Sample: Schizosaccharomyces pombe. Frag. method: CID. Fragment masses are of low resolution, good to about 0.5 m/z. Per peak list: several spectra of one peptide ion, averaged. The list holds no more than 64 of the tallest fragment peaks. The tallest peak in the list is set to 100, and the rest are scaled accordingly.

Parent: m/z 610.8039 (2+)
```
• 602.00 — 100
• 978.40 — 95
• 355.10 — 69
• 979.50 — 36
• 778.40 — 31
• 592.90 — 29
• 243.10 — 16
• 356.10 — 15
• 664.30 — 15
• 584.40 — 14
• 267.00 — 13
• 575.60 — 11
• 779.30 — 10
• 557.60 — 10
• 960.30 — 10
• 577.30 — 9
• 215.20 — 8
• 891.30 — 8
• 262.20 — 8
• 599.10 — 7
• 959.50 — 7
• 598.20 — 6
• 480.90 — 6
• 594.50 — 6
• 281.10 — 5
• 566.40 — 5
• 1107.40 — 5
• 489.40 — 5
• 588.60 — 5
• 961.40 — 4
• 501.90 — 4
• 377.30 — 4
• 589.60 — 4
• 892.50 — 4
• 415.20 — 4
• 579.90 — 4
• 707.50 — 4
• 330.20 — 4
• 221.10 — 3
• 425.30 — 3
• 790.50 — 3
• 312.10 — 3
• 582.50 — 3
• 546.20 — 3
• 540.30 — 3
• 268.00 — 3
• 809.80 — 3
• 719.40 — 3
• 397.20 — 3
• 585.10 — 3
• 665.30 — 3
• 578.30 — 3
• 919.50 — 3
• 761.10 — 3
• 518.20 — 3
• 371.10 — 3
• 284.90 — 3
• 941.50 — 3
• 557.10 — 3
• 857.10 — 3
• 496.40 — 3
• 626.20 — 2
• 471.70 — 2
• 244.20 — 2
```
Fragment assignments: 215.20 -> a2, 243.10 -> b2, 262.20 -> y2, 312.10 -> b3-H2O, 330.20 -> b3, 377.30 -> y3, 415.20 -> a4, 425.30 -> b4-H2O, 540.30 -> b5-NH3, 577.30 -> y5, 578.30 -> y5 13C, 602.00 -> p-H2O++, 664.30 -> y6, 665.30 -> y6 13C, 778.40 -> y7, 779.30 -> y7 13C, 891.30 -> y8, 941.50 -> b9-H2O, 959.50 -> b9, 978.40 -> y9, 979.50 -> y9 13C
Peptide candidates:
#1 IESINSSLDDK (confidence 0.99)
Modified residues: none; Chemical formula: C50H85N13O22; Explained intensity: 55%; Cleavages seen: 7 of 10; Protein: Sporulation-specific protein 15 (spo15, Q10411); Protein positions: 1462-1472; Residues whose order the peaks leave open: I1-E2, S7-L8, D10-K11